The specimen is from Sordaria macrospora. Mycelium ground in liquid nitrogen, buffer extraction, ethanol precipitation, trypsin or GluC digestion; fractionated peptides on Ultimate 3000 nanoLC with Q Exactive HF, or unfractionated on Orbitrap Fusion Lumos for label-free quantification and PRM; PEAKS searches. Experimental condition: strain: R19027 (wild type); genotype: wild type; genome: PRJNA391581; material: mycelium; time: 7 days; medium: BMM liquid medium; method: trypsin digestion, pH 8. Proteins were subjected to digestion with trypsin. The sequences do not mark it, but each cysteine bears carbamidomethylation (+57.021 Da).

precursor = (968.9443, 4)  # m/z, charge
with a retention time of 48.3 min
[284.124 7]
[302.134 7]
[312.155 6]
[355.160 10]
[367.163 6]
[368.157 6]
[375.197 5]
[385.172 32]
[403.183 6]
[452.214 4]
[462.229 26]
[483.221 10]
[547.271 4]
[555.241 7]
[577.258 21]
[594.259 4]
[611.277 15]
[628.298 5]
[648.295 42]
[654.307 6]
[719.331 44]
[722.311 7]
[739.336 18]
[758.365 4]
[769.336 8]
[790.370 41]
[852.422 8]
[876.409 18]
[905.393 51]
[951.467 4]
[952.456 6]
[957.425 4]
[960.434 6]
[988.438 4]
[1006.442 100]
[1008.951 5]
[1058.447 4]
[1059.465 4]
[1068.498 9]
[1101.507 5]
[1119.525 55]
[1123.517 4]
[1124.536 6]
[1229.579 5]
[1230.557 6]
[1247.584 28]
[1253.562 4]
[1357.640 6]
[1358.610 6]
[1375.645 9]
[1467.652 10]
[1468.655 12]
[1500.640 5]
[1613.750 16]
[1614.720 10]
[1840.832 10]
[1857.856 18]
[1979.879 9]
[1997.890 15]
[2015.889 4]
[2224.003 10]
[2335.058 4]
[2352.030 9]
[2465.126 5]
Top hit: AETTPVDNEVDSSDADKQLPEQQQQLTDAAADSAER
Reliability: strong, 90%
Calculated monoisotopic mass: 3871.7468 Da; Backbone bonds with an ion: 15 of 35; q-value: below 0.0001; Organism: Sordaria macrospora; Stretches of unproven order: A1-T3, P5-E9, V10-L19, P20-Q23, A34-R36
Peak assignments: 284.124 = b3-H2O, 302.134 = b3, 312.155 = int. PVD, 355.160 = int. PEQ, 375.197 = y3, 385.172 = b4-H2O, 403.183 = b4, 462.229 = y4, 483.221 = int. PEQQ, 555.241 = int. PVDNE, 577.258 = y5, 611.277 = int. PEQQQ, 648.295 = y6, 654.307 = int. PVDNEV, 719.331 = y7, 739.336 = int. PEQQQQ, 790.370 = y8, 905.393 = y9, 957.425 = b9, 988.438 = y10-H2O, 1006.442 = y10, 1101.507 = y11-H2O, 1119.525 = y11, 1229.579 = y12-H2O, 1230.557 = y12-NH3, 1247.584 = y12, 1357.640 = y13-H2O, 1358.610 = y13-NH3, 1375.645 = y13, 1613.750 = y15-H2O, 1614.720 = y15-NH3, 1840.832 = y17-NH3, 1857.856 = y17, 1997.890 = b19-H2O, 2015.889 = b19, 2224.003 = b21-H2O, 2352.030 = b22-H2O